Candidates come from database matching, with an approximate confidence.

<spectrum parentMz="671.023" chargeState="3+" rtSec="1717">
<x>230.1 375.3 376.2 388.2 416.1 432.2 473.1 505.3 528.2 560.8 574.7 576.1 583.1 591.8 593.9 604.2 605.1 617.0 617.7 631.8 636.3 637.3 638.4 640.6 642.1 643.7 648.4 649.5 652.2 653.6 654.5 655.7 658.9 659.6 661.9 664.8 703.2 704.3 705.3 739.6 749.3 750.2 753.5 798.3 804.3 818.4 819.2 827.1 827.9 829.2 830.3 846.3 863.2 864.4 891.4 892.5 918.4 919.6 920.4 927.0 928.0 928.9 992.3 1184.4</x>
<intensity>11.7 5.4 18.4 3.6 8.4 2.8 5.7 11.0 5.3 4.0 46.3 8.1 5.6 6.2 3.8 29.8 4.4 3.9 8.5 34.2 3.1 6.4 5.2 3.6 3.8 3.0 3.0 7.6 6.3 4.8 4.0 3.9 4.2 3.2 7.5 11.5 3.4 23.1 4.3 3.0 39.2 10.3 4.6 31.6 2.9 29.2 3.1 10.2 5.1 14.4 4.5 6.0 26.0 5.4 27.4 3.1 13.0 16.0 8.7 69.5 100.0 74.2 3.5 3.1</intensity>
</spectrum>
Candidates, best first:
1. (+229.16)-GEGMPQYRNPFEK(+229.16) | 0.99
Intensity explained: 42%
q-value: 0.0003
Organism: Homo sapiens
Neutral mass: 2010.047 Da
Assignments:
m/z 375.3: y4 2+
m/z 376.2: y1
m/z 388.2: a2
m/z 416.1: b2
m/z 473.1: b3
m/z 505.3: y2
m/z 574.7: b8 2+
m/z 591.8: y7 2+
m/z 604.2: b4
m/z 605.1: b4 13C
m/z 631.8: b9 2+
m/z 652.2: y3
m/z 704.3: y9 2+
m/z 749.3: y4
m/z 750.2: y4 13C
m/z 798.3: y11 2+
m/z 818.4: b12 2+
m/z 829.2: b6
m/z 830.3: b6 13C
m/z 863.2: y12 2+ or y5
m/z 992.3: b7

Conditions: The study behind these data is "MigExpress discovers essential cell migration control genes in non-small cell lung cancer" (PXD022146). The sample was sourced from Homo sapiens. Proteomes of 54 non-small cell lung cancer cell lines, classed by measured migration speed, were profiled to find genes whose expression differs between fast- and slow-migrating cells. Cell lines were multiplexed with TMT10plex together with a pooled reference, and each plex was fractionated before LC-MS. Experimental condition: material: cultured cells (cell lysate); medium: RPMI with 10% FBS. Digestion enzyme: trypsin. Run on Orbitrap Fusion Lumos, fragmented with CID. Expect fragment mass errors of up to 0.5 m/z.